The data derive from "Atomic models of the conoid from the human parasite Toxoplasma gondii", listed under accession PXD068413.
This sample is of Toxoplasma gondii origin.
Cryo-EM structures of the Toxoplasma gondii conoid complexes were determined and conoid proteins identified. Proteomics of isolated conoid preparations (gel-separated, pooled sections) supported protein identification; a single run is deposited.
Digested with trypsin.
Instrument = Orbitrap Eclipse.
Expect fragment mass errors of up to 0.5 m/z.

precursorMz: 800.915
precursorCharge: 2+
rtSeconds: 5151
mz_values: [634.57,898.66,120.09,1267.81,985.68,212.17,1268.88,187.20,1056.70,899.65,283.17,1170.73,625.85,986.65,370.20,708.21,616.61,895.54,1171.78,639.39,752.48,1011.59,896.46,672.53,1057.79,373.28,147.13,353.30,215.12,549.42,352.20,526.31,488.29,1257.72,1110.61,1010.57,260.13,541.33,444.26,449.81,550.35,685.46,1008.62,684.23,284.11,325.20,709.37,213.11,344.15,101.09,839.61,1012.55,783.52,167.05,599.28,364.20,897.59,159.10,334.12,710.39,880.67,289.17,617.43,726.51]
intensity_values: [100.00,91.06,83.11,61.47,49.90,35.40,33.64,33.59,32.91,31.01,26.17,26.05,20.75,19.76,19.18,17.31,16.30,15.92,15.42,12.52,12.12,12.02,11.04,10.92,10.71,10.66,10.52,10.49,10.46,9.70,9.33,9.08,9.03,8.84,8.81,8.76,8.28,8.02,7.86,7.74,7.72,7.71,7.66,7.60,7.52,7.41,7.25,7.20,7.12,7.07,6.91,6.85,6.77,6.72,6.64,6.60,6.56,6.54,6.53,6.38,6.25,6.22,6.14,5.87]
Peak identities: 147.13 [y1+]; 373.28 [y3+]; 488.29 [y4+]; 672.53 [y6+]; 898.66 [y8+]; 449.81 [y8++]; 985.68 [y9+]; 1056.70 [y10+]; 1170.73 [y11+]; 1267.81 [y12+]; 634.57 [y12++]; 708.21 [y13++]; 187.20 [b2+]; 334.12 [b3+]; 880.67 [y8-H2O+]; 599.28 [b6-NH3+]; 685.46 [b7-H2O+]; 159.10 [a2+]; 120.09 [F immonium]; 899.65 [y8+ iso1]; 986.65 [y9+ iso1]; 1057.79 [y10+ iso1]; 1171.78 [y11+ iso1]; 1268.88 [y12+ iso1]
Leading candidate: DAFPNASPEALDLLK
Certainty: firm, 99%
Modifications: none; Molecular formula: C72H113N17O24; Backbone bonds with an ion: 10 of 14; Protein match: Mitogen-activated protein kinase (TGME49_233010, S8GK09); Stretches of unproven order: D1-A2, P8-E9, A10-L11